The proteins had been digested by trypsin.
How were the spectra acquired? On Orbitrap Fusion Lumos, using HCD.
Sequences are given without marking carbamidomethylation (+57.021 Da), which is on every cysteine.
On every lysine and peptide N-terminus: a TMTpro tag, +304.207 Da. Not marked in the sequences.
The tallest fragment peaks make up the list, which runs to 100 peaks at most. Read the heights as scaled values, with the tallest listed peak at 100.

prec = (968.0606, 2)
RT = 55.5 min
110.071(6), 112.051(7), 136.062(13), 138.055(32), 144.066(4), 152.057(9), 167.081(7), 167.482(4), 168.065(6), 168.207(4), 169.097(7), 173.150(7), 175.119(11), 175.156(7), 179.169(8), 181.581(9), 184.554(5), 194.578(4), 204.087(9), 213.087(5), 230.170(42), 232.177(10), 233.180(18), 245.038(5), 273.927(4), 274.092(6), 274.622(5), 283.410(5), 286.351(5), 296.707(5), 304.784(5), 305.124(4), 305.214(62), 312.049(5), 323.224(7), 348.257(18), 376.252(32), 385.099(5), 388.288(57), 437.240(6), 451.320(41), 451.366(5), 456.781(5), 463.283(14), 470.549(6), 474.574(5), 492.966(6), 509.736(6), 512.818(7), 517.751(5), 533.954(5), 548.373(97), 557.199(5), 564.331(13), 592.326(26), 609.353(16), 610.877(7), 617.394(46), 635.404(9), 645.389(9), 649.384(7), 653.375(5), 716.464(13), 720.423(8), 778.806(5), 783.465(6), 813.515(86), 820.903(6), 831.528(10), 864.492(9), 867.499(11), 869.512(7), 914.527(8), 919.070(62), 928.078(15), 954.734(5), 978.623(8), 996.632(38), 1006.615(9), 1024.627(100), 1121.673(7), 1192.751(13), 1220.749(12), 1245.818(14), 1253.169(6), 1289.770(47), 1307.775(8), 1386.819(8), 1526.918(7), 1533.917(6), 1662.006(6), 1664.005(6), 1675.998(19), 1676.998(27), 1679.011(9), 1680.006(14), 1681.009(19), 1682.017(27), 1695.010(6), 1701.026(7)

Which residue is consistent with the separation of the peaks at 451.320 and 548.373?
The spacing of 97.053 matches proline (P), whose residue mass is 97.053.

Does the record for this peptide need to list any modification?
Yes, the peptide carries phosphorylation on S7.

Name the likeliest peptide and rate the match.
* ASEKPVS(ph)PK (confidence 0.99)

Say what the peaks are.
b4 at 1024.627; y2 at 548.373; y5-H3PO4 at 813.515; parent-H3PO4^2+ at 919.070; cleaved tag at 305.214; b7-H3PO4 at 1289.770; y3-H3PO4 at 617.394; y1 at 451.320; a4 at 996.632; b1 at 376.252; b3 at 592.326; a1 at 348.257; b2 at 463.283; y6-H3PO4 at 1245.818; a3 at 564.331; y4-H3PO4 at 716.464; a6 at 1192.751; b6 at 1220.749; b4-H2O at 1006.615; b7-H3PO4^2+ at 645.389; b8-H3PO4 at 1386.819; b6^2+ at 610.877; b4^2+ at 512.818; internal SEK at 649.384; b5 at 1121.673